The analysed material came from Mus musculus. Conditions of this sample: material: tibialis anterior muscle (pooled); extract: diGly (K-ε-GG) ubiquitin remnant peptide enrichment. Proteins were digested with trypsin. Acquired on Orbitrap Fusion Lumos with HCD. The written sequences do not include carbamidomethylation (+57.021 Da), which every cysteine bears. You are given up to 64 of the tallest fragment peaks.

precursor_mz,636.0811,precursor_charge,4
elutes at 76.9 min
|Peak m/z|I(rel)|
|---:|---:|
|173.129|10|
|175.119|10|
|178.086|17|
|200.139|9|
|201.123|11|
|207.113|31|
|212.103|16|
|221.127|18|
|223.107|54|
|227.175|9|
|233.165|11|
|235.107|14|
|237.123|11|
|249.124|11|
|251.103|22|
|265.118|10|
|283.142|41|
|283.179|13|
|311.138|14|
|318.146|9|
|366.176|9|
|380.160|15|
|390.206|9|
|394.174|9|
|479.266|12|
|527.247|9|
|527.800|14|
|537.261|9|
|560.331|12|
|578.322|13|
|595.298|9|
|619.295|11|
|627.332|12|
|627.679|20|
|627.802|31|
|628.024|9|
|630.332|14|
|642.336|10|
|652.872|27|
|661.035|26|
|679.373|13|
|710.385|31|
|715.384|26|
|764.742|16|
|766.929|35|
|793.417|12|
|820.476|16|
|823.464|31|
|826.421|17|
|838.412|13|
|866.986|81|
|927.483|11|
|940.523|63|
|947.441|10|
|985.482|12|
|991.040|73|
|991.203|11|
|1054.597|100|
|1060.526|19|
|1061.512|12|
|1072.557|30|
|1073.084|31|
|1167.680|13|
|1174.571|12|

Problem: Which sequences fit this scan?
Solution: YSFYTFSLLDHLPHFIKWAR
Confidence in the match: 99%

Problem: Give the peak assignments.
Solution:
175.12	y1
560.33	y4
820.48	y6
479.27	y7++
1054.60	y8
527.80	y8++
1167.68	y9
652.87	y10++
710.39	y11++
766.93	y12++
823.46	y13++
866.99	y14++
578.32	y14+++
940.52	y15++
991.04	y16++
661.04	y16+++
1072.56	y17++
715.38	y17+++
793.42	y19+++
251.10	b2
380.16	b3-H2O
223.11	a2
173.13	int SL-CO
201.12	int SL
207.11	int SF-CO
221.13	int TF-CO
227.18	int LL
235.11	int SF
237.12	int YT-CO
249.12	int TF
265.12	int YT
283.14	int FY-CO
311.14	int FY
366.18	int LDH